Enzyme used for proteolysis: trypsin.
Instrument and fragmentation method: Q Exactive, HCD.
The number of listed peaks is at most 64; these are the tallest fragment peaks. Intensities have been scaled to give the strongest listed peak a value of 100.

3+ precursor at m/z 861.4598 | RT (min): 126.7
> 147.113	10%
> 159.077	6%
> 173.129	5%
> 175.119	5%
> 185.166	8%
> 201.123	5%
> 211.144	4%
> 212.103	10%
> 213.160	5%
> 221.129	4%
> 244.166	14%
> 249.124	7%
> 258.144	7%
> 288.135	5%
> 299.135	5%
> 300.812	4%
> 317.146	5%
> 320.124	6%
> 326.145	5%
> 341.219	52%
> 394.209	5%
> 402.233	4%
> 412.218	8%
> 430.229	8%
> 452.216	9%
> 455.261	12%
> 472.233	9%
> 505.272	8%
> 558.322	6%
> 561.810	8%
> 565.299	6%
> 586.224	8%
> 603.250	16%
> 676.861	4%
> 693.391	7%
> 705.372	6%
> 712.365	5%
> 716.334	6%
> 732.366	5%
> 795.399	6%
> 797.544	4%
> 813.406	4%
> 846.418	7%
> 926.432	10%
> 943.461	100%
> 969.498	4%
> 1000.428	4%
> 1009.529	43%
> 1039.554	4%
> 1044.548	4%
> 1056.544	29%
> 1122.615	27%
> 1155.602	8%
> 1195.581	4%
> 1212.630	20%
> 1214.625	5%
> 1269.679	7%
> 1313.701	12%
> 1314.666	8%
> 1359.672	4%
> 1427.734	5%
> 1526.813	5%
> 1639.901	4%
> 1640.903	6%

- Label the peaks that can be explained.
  [(147.11, "y1"), (159.08, "b2"), (173.13, "SL-CO internal"), (185.17, "VL-CO internal"), (201.12, "SL internal"), (211.14, "LP internal"), (212.10, "b3-H2O"), (213.16, "VL internal"), (221.13, "FT-CO internal"), (244.17, "y2"), (249.12, "FT internal"), (258.14, "TGV internal"), (299.14, "b4-H2O"), (317.15, "b4"), (326.15, "PNN internal"), (341.22, "y3"), (402.23, "a5"), (412.22, "b5-H2O"), (430.23, "b5"), (452.22, "PPAAD internal"), (455.26, "y4"), (472.23, "y8²⁺"), (505.27, "b11²⁺"), (558.32, "b6"), (561.81, "b12²⁺"), (565.30, "PPAADL internal"), (603.25, "PNNYN internal"), (676.86, "b14-H2O²⁺"), (705.37, "b15-H2O²⁺"), (732.37, "y6"), (846.42, "y7"), (926.43, "y8-NH3"), (943.46, "y8"), (1009.53, "b11"), (1056.54, "y9"), (1122.62, "b12"), (1155.60, "y10"), (1212.63, "y11"), (1269.68, "b13"), (1313.70, "y12"), (1427.73, "b15"), (1526.81, "b16"), (1639.90, "b17"), (1640.90, "b17 13C")]

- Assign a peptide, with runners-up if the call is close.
  * ASASLKPPAADLFTGVLPNNYNPPK | 0.99

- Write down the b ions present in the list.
  b2, b4, b5, b6, b11, b12, b13, b15, b16 and b17.